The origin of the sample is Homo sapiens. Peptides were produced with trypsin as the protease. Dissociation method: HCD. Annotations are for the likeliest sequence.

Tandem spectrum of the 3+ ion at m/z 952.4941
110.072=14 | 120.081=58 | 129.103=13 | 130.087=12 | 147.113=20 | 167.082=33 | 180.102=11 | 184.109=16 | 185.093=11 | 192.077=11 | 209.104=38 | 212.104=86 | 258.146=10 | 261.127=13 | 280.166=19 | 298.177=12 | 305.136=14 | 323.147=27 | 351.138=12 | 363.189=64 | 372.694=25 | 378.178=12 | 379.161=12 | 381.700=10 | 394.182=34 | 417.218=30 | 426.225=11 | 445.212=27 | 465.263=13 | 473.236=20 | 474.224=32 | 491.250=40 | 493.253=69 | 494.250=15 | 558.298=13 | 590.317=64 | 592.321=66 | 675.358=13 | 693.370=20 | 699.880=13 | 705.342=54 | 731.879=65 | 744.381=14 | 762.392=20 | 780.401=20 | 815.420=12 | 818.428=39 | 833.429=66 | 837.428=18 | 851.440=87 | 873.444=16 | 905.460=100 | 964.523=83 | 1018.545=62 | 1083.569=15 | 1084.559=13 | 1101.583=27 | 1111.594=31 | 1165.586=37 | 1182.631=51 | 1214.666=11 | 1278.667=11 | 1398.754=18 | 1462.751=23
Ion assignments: [(147.113, "y1"), (363.189, "y3"), (491.250, "y4"), (590.317, "y5"), (705.342, "y6"), (818.428, "y7"), (905.460, "y8"), (1018.545, "y9"), (1165.586, "y10"), (1278.667, "y11"), (1462.751, "y13"), (731.879, "y13^2"), (837.428, "y15^2"), (209.104, "b2"), (323.147, "b3"), (394.182, "b4"), (493.253, "b5"), (592.321, "b6"), (693.370, "b7"), (780.401, "b8"), (851.440, "b9"), (426.225, "b9^2"), (964.523, "b10"), (1111.594, "b11"), (1182.631, "b12"), (129.103, "y1-H2O"), (130.087, "y1-NH3"), (258.146, "y2-H2O"), (473.236, "y4-H2O"), (474.224, "y4-NH3"), (1101.583, "y10-CH4SO"), (1214.666, "y11-CH4SO"), (1398.754, "y13-CH4SO"), (699.880, "y13-CH4SO^2"), (305.136, "b3-H2O"), (675.358, "b7-H2O"), (762.392, "b8-H2O"), (381.700, "b8-H2O^2"), (833.429, "b9-H2O"), (417.218, "b9-H2O^2"), (167.082, "int. PS-H2O"), (184.109, "int. PN-CO"), (185.093, "int. PS"), (212.104, "int. PN"), (261.127, "int. LM(+15.99)"), (280.166, "int. PSL-H2O"), (298.177, "int. PSL"), (445.212, "int. PSLM(+15.99)"), (558.298, "int. PSLM(+15.99)L"), (110.072, "imm H"), (120.081, "imm F")]
Sequences that fit:
- AHNAVVTSAIFAPNPSLM(+15.99)LSLDVQSEK (confident)
Elemental formula: C125H203N33O41S
Theoretical neutral mass: 2854.4535 Da
Error: +2.4 ppm
Explained intensity: 91%
Cleavages seen: 22 of 26
Protein's organism: Homo sapiens
Measured neutral mass: 2854.460 Da